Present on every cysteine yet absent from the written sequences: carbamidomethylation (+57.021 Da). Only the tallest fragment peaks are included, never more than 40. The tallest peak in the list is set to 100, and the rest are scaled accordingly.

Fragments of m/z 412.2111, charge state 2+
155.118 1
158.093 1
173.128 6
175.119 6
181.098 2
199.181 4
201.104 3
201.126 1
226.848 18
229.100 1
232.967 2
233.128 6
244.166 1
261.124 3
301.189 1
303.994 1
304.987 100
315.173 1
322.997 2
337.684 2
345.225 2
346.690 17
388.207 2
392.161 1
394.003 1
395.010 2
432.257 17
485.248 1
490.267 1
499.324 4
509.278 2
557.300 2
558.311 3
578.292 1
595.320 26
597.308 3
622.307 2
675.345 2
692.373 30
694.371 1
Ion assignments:
175.119  y1
345.225  y3
432.257  y4
595.320  y5
692.373  y6
346.690  y6^2
229.100  b2
392.161  b3
158.093  y1-17
578.292  y5-17
675.345  y6-17
337.684  y6-18^2
201.104  a2
Candidates, best first: {"MPYSGLR": "99%"}
PTMs: none | Chemical formula: C36H58N10O10S | Precursor mass error: +2.2 ppm | Protein: RNA polymerase-associated protein RapA (rapA, P60241) | Taxon: Escherichia coli

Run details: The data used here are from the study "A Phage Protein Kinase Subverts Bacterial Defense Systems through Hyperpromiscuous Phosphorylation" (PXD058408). Organism: Escherichia coli. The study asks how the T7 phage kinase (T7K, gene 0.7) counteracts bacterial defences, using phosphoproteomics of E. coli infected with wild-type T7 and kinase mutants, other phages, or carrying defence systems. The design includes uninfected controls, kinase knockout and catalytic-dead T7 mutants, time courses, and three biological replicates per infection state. Cells were lysed in guanidinium buffer, proteins precipitated on filter plates and digested with trypsin, and phosphopeptides enriched with Fe-NTA beads. Sample conditions: material: cells. enzyme=trypsin. Precursor fragmentation: HCD.